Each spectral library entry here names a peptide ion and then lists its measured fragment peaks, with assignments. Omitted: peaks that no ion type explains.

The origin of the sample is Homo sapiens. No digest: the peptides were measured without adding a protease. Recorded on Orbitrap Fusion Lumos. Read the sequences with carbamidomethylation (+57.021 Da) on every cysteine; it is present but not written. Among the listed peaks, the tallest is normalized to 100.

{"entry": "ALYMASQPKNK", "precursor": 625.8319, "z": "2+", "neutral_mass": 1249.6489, "mz_array": [1250.654,1066.533,772.431,903.470,486.303,136.076,701.394,348.191,157.133,185.128,267.115,452.240,295.109,261.155,366.148,614.361,550.269,479.233,226.154,1104.554,469.276,129.102,147.112], "intensity_array": [100,95,51,46,25,22,21,21,19,14,6,5,4,4,4,4,4,4,4,3,3,3,3], "annotation": ["parent","y9","y7","y8","y4","immonium Y","y6","b3","a2","b2","YM-CO internal","y8^2","YM internal","y2","YMA internal","y5","b5","b4","PK internal","b10","y4-NH3","y1-H2O","y1"]}
Probability: 0.99

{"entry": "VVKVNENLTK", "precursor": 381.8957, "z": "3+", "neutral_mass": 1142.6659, "mz_array": [129.102,817.441,945.533,718.372,1044.598,147.113,475.284,130.086,171.149,248.159,800.412,514.293,230.149,604.325,228.170], "intensity_array": [100,68,44,23,21,18,13,11,11,9,8,7,7,6,6], "annotation": ["y1-H2O","y7","y8","y6","y9","y1","y4","y1-NH3","a2","y2","y7-NH3","y9-NH3^2","y2-H2O","y5","VK internal"]}
Probability: 0.99

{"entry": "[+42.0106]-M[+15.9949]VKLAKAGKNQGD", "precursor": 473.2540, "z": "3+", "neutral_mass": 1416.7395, "mz_array": [190.053,1228.694,1129.630,618.282,689.318,134.044,601.336,530.300,191.065,601.257,501.270,672.292,606.344], "intensity_array": [100,83,80,80,73,25,22,22,15,14,14,14,14], "annotation": ["b1","y12","y11","y6","y7","y1","b5","b4","y2","y6-NH3","y10^2","y7-NH3","y12-NH3^2"]}
Probability: 0.99

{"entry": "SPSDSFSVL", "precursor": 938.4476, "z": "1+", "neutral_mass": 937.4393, "mz_array": [603.243,387.149,690.273,474.182,300.117,369.140,593.254,185.091,456.173,157.096,708.279,621.252,290.099,120.080], "intensity_array": [100,85,64,64,63,62,56,49,42,37,34,34,24,15], "annotation": ["b6-H2O","b4","b7-H2O","b5","PSD internal","b4-H2O","a6","b2","b5-H2O","a2","b7","b6","SDS internal","immonium F"]}
Probability: 0.99